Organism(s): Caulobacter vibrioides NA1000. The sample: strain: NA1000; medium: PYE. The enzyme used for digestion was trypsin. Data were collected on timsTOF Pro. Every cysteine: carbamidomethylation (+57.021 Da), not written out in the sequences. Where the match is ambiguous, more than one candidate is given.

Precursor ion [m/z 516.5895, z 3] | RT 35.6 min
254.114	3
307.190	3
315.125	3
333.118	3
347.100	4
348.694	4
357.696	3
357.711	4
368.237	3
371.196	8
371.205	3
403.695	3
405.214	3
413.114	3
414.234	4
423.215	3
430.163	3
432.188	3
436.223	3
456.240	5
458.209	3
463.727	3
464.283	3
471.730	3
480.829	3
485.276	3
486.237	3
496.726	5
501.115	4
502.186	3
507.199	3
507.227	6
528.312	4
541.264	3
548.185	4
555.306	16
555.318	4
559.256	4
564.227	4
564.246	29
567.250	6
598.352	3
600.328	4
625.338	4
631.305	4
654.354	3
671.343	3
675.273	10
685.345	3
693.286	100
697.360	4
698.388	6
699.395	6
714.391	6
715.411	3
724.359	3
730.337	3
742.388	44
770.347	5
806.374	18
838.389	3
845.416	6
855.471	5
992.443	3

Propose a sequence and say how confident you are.
GKDLAAWIEGECAK
Confidence: 99%
Alternative assignments: -

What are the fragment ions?
254.11 y4^2
347.10 internal GEC
371.21 internal AWI
403.70 y7^2
414.23 b4
485.28 b5
486.24 internal WIEG
496.73 y8^2
507.23 y4
559.26 y10-NH3^2
564.25 y5
675.27 y6-H2O
693.29 y6
714.39 a7
742.39 b7
806.37 y7
855.47 b8
992.44 y8

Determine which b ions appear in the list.
b4, b5, b7 and b8.

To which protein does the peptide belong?
Succinyl-diaminopimelate desuccinylase (dapE, B8GYE7), residues 269 to 282.

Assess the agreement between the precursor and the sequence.
The calculated m/z equals 516.5889; accordingly, the error equals +1.1 ppm.

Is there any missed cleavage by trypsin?
1, namely after K2.